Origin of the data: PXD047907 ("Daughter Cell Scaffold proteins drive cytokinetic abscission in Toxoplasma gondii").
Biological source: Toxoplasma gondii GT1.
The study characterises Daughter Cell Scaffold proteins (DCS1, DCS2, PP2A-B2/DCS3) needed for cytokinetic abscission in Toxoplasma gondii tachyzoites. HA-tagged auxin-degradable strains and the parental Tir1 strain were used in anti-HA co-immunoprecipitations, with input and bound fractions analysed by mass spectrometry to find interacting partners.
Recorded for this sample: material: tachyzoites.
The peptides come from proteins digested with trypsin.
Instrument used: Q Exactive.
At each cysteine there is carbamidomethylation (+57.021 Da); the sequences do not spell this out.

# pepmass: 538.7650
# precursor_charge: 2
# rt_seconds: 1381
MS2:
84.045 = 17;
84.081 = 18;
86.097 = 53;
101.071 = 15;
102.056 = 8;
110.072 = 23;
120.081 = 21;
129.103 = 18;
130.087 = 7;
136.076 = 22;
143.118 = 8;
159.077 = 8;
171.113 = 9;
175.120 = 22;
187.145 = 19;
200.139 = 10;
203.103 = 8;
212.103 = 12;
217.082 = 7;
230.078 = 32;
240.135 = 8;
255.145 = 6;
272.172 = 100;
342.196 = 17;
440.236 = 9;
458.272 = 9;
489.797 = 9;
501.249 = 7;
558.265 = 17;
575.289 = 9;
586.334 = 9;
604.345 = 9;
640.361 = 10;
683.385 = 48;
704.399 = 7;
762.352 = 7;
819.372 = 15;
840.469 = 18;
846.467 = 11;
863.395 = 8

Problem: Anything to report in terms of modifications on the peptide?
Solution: Nope.

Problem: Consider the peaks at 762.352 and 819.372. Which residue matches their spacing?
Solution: Spacing 57.020 -> glycine (G), residue mass 57.021.

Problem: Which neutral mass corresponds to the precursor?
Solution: The expression (m/z − 1.00728) × 2 evaluates to 1075.515 Da.

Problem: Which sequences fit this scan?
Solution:
1) GTVGGFGGGDPR, probability 90%

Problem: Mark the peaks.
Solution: Imm-F at 120.081, b(2) at 159.077, y(1) at 175.120, int(GGD) at 230.078, b(3)-H2O at 240.135, y(2)-NH3 at 255.145, y(2) at 272.172, y(5) at 501.249, y(6) at 558.265, y(8) at 762.352, y(9) at 819.372

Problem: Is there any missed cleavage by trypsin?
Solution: Zero.

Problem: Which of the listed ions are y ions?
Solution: y1, y2, y5, y6, y8 and y9.

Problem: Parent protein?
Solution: Transcription elongation factor SPT6 (TGGT1_308890, S7W102), residues 1149 to 1160.